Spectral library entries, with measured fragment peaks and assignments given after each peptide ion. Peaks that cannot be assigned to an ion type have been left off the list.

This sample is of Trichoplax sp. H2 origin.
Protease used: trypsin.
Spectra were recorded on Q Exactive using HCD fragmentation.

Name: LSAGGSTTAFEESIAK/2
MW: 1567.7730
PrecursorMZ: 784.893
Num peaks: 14
129.102 40 y1-H2O
173.128 55 a2
183.113 100 b2-H2O
201.123 41 b2
218.150 29 y2
254.149 49 b3-H2O
676.353 34 y6
823.421 48 y7
894.455 38 y8
995.503 49 y9
1096.558 30 y10
1183.574 30 y11
1240.599 28 y12
1297.624 49 y13
Probability: 0.99

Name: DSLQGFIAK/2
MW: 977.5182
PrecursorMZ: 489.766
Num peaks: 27
84.045 7 imm(Q-NH3)
84.081 9 imm(K-NH3)
86.097 100 imm(L/I)
88.040 7 a1
101.071 8 imm(Q)
120.081 7 imm(F)
129.102 9 y1-H2O
130.086 5 y1-NH3
147.113 12 y1
175.071 17 a2
185.056 5 b2-H2O
200.140 2 y2-H2O
201.123 4 y2-NH3
203.066 15 b2
218.150 17 y2
242.149 7 int. LQ
298.140 13 b3-H2O
318.180 4 int. GFI
331.232 6 y3
333.155 4 int. QGF
388.735 1 y7^2
446.236 2 int. LQGF
478.299 2 y4
535.323 28 y5
646.355 13 y6-NH3
663.378 14 y6
776.462 3 y7
Probability: 0.99

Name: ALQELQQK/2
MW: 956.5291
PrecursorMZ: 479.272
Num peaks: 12
84.045 23 imm(E-H2O)
86.097 89 imm(L/I)
101.071 38 imm(Q)
129.102 9 y1-H2O
147.112 5 y1
157.133 100 a2
185.129 31 b2
258.144 9 y2-NH3
275.171 7 y2
378.206 20 y6-H2O^2
516.315 7 y4
645.352 6 y5
Probability: 0.99